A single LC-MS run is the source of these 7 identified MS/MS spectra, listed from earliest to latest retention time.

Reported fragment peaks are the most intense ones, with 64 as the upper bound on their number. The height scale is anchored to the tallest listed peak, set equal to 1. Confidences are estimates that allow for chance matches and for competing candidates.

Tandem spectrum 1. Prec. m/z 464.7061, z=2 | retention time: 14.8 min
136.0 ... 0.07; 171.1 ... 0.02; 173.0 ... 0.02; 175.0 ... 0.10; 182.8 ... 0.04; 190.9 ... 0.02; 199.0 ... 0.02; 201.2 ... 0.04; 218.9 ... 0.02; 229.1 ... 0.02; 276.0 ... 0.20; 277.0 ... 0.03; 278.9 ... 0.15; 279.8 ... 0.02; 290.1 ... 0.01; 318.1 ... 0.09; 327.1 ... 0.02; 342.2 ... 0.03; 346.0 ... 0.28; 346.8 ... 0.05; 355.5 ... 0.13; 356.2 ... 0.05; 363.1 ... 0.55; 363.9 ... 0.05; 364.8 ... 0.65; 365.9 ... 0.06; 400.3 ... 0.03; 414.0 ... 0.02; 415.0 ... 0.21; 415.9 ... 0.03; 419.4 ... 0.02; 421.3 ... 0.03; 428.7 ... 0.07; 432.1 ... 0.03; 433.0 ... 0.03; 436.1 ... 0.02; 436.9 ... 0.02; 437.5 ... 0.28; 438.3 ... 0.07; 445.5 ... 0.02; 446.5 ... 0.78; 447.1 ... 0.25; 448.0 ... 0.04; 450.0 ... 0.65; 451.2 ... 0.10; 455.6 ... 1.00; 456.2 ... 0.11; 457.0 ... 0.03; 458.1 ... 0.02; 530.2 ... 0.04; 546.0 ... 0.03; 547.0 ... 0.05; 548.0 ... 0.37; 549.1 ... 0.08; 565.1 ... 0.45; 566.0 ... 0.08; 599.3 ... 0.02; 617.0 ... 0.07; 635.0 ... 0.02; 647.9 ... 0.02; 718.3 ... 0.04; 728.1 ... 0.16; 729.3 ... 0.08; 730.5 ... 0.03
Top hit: EAYDSSTR [99%]
Modified residues: none
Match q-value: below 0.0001
Protein's organism: Escherichia coli
Fragment annotation: imm(Y) (136.0) | y1 (175.0) | b2-H2O (182.8) | y2 (276.0) | b3-H2O (346.0) | y6-H2O++ (355.5) | y3 (363.1) | y6++ (364.8) | y4-H2O (432.1) | y4-NH3 (433.0) | y4 (450.0) | y4 iso1 (451.2) | precursor-H2O++ (455.6) | y5-H2O (547.0) | b5-H2O or y5-NH3 (548.0) | y5 (565.1) | b6-H2O (635.0) | y6 (728.1) | y6 iso1 (729.3)

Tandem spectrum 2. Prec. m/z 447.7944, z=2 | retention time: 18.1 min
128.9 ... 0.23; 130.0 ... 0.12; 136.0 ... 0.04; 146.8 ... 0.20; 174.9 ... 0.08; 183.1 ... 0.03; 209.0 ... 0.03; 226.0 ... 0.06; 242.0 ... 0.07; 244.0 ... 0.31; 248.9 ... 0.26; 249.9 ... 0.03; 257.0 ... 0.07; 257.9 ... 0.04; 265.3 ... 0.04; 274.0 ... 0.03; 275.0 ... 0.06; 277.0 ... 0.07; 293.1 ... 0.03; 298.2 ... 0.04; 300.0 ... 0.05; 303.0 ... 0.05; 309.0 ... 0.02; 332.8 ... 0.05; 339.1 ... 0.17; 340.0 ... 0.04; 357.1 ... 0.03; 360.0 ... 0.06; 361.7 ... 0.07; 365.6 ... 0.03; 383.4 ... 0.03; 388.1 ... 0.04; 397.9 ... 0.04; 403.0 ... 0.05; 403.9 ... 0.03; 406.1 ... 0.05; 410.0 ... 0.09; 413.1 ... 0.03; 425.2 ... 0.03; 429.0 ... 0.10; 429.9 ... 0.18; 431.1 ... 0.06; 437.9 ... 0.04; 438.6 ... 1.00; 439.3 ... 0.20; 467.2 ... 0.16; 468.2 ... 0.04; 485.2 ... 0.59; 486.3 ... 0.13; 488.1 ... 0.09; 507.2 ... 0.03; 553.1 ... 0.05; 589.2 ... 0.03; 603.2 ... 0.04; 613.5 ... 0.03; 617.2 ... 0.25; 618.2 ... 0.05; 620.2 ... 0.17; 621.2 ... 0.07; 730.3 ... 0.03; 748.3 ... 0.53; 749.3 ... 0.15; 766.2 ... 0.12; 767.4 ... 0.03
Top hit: (pyro)-QGIKPLKK [99%]
Modified residues: cyclisation to pyroglutamate on the N-terminus
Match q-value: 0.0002
Protein's organism: Escherichia coli
Fragment annotation: y1-H2O (128.9) | y1 (146.8) | y2-H2O (257.0) | y2 (275.0) | y3 (388.1) | b4 (410.0) | precursor-H2O++ (438.6) | y4-H2O (467.2) | y4 (485.2) | y4 iso1 (486.3) | b5 (507.2) | b6-NH3 (603.2) | b6 (620.2) | b6 iso1 (621.2) | b7-H2O (730.3) | b7 (748.3) | b7 iso1 (749.3)

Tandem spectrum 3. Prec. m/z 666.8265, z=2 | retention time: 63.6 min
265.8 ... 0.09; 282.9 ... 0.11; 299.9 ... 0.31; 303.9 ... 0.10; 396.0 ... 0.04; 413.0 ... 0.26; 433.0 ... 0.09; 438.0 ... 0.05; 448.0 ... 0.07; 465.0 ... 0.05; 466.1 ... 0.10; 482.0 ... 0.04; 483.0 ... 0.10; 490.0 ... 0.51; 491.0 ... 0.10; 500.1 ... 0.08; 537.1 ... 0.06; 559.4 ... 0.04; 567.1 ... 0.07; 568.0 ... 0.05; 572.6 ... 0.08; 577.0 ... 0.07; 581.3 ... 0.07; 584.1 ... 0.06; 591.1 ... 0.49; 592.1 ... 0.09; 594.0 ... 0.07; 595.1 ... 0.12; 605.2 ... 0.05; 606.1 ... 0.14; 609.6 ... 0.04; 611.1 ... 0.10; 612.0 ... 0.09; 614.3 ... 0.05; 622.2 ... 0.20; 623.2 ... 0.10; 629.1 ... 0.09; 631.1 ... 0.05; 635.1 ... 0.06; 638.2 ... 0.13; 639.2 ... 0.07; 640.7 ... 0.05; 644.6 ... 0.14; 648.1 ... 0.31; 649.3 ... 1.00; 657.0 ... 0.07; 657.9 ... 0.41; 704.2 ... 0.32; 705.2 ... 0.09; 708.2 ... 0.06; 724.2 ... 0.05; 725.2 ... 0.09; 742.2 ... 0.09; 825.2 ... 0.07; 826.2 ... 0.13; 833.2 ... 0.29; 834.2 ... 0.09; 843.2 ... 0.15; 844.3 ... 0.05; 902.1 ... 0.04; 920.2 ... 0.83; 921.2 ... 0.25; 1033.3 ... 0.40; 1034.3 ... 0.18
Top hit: NGQLSELTGEER [99%]
Modified residues: none
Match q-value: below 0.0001
Protein's organism: Escherichia coli
Fragment annotation: b3-NH3 (282.9) | b3 (299.9) | y2 (303.9) | b4-NH3 (396.0) | b4 (413.0) | y3 (433.0) | b5-H2O (482.0) | b5-NH3 (483.0) | y4 (490.0) | y4 iso1 (491.0) | b5 (500.1) | y10++ (581.3) | y5 (591.1) | y5 iso1 (592.1) | y11++ (609.6) | b6-H2O (611.1) | b6 (629.1) | precursor-H2O++ (657.9) | y6 (704.2) | y6 iso1 (705.2) | b7-H2O (724.2) | b7-NH3 (725.2) | b7 (742.2) | b8-H2O (825.2) | b8-NH3 (826.2) | y7 (833.2) | y7 iso1 (834.2) | b8 (843.2) | b8 iso1 (844.3) | y8 (920.2) | y8 iso1 (921.2) | y9 (1033.3) | y9 iso1 (1034.3)

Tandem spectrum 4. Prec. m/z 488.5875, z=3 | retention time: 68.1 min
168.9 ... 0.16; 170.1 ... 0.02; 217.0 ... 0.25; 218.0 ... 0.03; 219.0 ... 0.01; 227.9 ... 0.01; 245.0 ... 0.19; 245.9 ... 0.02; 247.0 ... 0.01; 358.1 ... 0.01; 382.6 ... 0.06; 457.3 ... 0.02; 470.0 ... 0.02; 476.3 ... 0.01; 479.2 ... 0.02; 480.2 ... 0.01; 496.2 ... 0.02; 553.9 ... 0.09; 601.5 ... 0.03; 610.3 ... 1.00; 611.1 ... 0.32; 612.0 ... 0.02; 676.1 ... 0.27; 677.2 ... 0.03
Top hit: IMIDLDGTENKSK [99%]
Modified residues: none
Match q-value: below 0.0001
Protein's organism: Escherichia coli
Fragment annotation: y2-NH3 or a2 (217.0) | b2 (245.0) | y7++ (382.6) | y10++ (553.9) | y11-H2O++ (601.5) | y11++ (610.3) | y12++ (676.1)

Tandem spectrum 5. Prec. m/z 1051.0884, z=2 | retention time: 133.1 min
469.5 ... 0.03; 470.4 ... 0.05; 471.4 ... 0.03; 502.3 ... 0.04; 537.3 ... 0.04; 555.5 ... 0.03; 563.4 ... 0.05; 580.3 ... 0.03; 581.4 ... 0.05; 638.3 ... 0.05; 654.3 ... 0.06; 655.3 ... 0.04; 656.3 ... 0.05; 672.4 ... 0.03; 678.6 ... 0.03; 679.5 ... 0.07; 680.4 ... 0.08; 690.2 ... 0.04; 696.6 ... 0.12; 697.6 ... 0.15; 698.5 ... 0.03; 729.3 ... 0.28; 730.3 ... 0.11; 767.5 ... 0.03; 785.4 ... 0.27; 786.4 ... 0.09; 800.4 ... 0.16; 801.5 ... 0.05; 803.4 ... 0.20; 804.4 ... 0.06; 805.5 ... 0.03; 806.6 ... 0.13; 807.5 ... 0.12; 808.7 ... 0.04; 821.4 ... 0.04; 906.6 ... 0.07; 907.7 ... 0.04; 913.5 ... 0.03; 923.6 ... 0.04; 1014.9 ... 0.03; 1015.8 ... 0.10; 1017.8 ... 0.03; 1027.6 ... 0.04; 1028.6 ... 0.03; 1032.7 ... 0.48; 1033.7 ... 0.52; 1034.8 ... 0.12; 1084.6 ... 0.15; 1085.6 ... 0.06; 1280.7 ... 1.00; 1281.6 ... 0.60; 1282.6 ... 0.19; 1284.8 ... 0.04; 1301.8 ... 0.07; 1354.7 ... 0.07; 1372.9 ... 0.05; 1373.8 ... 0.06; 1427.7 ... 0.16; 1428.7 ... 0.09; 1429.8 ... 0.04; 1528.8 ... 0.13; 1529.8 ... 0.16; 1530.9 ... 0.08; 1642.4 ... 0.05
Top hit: GLTSTITFPVGNIAPEGSVIK [90%]
Modified residues: none
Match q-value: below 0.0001
Protein's organism: Escherichia coli
Fragment annotation: b7-H2O (656.3) | y7 (729.3) | y7 iso1 (730.3) | y8 (800.4) | y8 iso1 (801.5) | b8-H2O (803.4) | b8 (821.4) | y9 (913.5) | y10 (1027.6) | y11 (1084.6) | y11 iso1 (1085.6) | y13 (1280.7) | y13 iso1 (1281.6) | b14-H2O (1354.7) | y14 (1427.7) | y14 iso1 (1428.7) | y15 (1528.8)

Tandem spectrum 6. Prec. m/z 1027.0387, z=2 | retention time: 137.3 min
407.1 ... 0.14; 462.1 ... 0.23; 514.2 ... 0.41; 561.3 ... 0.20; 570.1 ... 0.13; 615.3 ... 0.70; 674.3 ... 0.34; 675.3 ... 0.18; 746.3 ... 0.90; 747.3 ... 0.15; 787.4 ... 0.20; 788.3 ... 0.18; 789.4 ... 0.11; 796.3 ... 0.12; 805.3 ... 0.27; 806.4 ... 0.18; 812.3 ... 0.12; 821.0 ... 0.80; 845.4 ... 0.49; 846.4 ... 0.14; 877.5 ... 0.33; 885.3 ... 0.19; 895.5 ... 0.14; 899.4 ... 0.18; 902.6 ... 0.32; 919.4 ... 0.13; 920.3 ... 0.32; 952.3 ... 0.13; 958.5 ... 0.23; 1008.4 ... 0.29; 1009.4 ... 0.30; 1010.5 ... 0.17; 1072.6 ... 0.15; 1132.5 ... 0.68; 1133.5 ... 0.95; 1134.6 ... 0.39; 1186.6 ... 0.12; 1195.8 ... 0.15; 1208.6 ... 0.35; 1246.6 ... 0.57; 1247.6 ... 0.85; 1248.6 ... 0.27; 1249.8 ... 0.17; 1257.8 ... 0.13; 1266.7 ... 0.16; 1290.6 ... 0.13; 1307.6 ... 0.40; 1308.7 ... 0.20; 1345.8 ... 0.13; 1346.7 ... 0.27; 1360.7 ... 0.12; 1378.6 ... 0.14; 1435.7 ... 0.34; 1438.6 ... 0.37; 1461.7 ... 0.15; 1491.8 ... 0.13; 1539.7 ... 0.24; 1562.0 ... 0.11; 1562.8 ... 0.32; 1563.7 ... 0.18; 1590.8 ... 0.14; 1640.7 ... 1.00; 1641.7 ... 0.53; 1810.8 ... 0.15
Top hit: GEILPGNDADLLVMTPELR [99%]
Modified residues: none
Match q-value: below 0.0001
Protein's organism: Escherichia coli
Fragment annotation: y4 (514.2) | y5 (615.3) | y6 (746.3) | y6 iso1 (747.3) | b8 (796.3) | y15++ (821.0) | y7 (845.4) | y7 iso1 (846.4) | y16++ (877.5) | y8 (958.5) | y10 (1186.6) | b12 (1208.6) | b13-NH3 (1290.6) | b13 (1307.6) | b13 iso1 (1308.7) | b14 (1438.6) | b15 (1539.7) | y15 (1640.7) | y15 iso1 (1641.7)

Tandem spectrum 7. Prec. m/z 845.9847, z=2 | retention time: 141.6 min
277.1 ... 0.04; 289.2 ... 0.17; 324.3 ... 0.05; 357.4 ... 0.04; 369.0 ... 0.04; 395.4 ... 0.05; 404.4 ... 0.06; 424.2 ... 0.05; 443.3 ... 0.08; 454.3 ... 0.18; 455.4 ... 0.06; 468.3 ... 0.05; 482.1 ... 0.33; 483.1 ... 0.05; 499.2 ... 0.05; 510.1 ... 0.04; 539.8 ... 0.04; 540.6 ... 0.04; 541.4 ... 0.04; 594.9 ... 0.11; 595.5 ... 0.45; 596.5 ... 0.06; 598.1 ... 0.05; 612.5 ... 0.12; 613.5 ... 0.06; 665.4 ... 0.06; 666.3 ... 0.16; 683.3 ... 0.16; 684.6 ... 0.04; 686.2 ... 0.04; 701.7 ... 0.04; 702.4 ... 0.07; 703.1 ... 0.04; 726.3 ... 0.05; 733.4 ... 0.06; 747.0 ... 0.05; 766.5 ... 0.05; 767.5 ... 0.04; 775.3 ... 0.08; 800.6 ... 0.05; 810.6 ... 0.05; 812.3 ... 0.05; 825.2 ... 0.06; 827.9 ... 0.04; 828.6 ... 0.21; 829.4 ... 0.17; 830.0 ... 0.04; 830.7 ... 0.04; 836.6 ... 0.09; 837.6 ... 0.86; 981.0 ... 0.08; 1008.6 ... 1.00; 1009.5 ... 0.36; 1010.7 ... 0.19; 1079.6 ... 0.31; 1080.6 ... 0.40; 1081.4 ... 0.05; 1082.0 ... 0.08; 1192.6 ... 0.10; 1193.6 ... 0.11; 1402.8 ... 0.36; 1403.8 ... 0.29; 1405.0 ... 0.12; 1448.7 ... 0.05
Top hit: QC(cam)PILAPQLEALLPK [90%]
Modified residues: carbamidomethylation on C2
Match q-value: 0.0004
Protein's organism: Escherichia coli
Fragment annotation: b2 (289.2) | y3 (357.4) | b3-NH3 (369.0) | b4-NH3 (482.1) | b4-NH3 iso1 (483.1) | b4 (499.2) | b5 (612.5) | b5 iso1 (613.5) | b6-H2O (665.4) | b6-NH3 (666.3) | b6 (683.3) | y7-NH3 (766.5) | y9 (1008.6) | y9 iso1 (1009.5) | y10 (1079.6) | y11 (1192.6) | a11 (1193.6) | y13 (1402.8) | y13 iso1 (1403.8)

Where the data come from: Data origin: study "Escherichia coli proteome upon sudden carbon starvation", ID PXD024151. The biological material was derived from Escherichia coli. Sample conditions: material: cells. The digesting enzyme was trypsin. How were the spectra acquired? On LTQ Orbitrap Elite, using CID. Fragment tolerance: 0.5 m/z.